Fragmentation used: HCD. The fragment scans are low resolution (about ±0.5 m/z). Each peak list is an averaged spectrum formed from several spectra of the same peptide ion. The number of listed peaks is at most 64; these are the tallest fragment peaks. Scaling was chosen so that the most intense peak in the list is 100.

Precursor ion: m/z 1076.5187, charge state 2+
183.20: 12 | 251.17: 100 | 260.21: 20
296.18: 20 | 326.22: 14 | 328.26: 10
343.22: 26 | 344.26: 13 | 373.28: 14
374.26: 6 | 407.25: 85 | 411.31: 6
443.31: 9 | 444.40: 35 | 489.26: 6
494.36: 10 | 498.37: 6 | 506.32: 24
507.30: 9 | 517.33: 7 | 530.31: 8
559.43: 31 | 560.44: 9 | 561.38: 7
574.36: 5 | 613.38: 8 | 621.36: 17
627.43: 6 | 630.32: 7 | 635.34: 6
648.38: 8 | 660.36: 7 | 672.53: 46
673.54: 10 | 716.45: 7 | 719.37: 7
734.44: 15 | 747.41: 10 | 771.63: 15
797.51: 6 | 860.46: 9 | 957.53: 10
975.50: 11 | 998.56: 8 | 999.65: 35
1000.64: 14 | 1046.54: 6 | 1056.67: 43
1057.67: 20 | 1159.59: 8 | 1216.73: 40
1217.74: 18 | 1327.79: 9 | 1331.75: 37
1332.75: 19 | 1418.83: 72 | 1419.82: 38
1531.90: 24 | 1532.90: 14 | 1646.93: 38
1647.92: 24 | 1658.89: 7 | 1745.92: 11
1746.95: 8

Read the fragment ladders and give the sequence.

In neutral form, the 2+ precursor at m/z 1076.5187 has a mass of 2151.023 Da.

y ladder from the C-terminus, baseline water + proton = 19.018:
y2 260.21: +241.19 = a gap that may be K/Q + L/I (this step gives no order)
y3 373.28: +113.07 = L/I
y4 444.40: +71.12 = A
y5 559.43: +115.03 = D
y6 672.53: +113.10 = L/I
y7 771.63: +99.10 = V
y9 999.65: +228.02 = a gap that may be D + L/I, or E + V, or M + P, or N + N (this step gives no order)
y10 1056.67: +57.02 = G
y? 1216.73: +160.06 = a gap that may be C + G (this step gives no order)
y? 1331.75: +115.02 = D
y? 1418.83: +87.08 = S
y? 1531.90: +113.07 = L/I
y? 1646.93: +115.03 = D
y? 1745.92: +98.99 = V
From the last y ion up to MH+: 406.11 = residues not identified by this step

With a proton (1.007) as the starting point, the b ladder from the N-terminus reads:
b? 407.25: +406.24 = residues not identified by this step
b? 506.32: +99.07 = V
b? 621.36: +115.04 = D
b? 734.44: +113.08 = L/I

Sequence with mass gaps: <406.24>VDLSD<160.06>G<228.02>VLDAL<241.19>. L is written for L/I.

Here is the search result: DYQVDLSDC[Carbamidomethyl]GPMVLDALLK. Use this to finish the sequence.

406.24 = DYQ (calculated 406.149)
160.06 = C[Carbamidomethyl] (calculated 160.031)
228.02 = PM (calculated 228.093)
241.19 = LK (calculated 241.179)
The whole peptide comes to 2151.023 Da, against 2151.023 measured.

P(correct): 99%
Peak annotations:
* 251.17 = a2+
* 260.21 = y2+
* 373.28 = y3+
* 407.25 = b3+
* 444.40 = y4+
* 489.26 = b4-NH3+
* 506.32 = b4+
* 507.30 = b4+ M+1
* 559.43 = y5+
* 560.44 = y5+ M+1
* 621.36 = b5+
* 672.53 = y6+
* 673.54 = y6+ M+1
* 716.45 = b6-H2O+
* 734.44 = b6+
* 771.63 = y7+
* 999.65 = y9+
* 1000.64 = y9+ M+1
* 1056.67 = y10+
* 1057.67 = y10+ M+1
* 1216.73 = y11+
* 1217.74 = y11+ M+1
* 1331.75 = y12+
* 1332.75 = y12+ M+1
* 1418.83 = y13+
* 1419.82 = y13+ M+1
* 1531.90 = y14+
* 1532.90 = y14+ M+1
* 1646.93 = y15+
* 1647.92 = y15+ M+1
* 1745.92 = y16+
* 1746.95 = y16+ M+1